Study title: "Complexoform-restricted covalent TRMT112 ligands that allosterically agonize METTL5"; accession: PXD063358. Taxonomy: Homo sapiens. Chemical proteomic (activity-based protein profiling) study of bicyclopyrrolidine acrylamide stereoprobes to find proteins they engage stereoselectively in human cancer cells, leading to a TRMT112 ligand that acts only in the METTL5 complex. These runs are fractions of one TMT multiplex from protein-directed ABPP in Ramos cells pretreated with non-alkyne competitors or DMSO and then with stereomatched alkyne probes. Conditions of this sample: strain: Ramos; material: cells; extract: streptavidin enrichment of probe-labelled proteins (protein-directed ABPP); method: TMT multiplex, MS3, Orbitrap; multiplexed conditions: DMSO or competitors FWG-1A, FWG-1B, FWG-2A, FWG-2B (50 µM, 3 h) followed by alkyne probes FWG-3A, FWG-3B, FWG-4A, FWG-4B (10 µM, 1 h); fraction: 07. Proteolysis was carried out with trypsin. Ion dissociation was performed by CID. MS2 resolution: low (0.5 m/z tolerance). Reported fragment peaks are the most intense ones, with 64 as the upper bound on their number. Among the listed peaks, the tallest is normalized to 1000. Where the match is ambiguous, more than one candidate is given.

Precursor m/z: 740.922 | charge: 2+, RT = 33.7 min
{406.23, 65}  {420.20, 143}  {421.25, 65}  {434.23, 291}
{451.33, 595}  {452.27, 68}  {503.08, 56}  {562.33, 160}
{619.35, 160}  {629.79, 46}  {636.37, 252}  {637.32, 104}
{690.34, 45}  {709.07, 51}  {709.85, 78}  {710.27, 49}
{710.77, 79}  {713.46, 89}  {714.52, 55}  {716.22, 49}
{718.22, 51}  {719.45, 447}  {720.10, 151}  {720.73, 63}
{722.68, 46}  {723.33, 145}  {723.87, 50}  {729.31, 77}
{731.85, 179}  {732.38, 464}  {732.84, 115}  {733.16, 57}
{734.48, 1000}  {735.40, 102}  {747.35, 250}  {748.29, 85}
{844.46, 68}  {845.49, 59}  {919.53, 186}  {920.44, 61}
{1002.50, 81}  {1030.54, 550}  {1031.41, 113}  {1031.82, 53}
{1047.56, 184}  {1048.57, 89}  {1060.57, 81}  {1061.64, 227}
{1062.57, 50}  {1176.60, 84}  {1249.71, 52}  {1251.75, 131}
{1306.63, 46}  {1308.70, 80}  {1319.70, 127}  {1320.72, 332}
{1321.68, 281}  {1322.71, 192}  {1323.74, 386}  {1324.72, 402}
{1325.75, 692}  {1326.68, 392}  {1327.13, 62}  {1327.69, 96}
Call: (tmtpro)-EQGQPWK(tmtpro)
Match confidence: 0.99
Chemical formula: C55[13C]14H107N13[15N]4O18
Calculated mass: 1479.8331 Da
Bond coverage: 6 of 6
Source protein: C-type lectin domain family 2 member D (CLEC2D, Q9UHP7)
Species: Homo sapiens
Peak assignments:
- 451.33: y1+
- 734.48: y3+
- 919.53: y5+
- 1047.56: y6+
- 434.23: b1+
- 562.33: b2+
- 619.35: b3+
- 747.35: b4+
- 844.46: b5+
- 1030.54: b6+
- 729.31: b4-H2O+
- 406.23: a1+
- 1002.50: a6+
- 732.38: parent-H2O++
- 452.27: y1+ M+1
- 735.40: y3+ M+1
- 748.29: b4+ M+1
- 920.44: y5+ M+1
- 1031.41: b6+ M+1
- 1048.57: y6+ M+1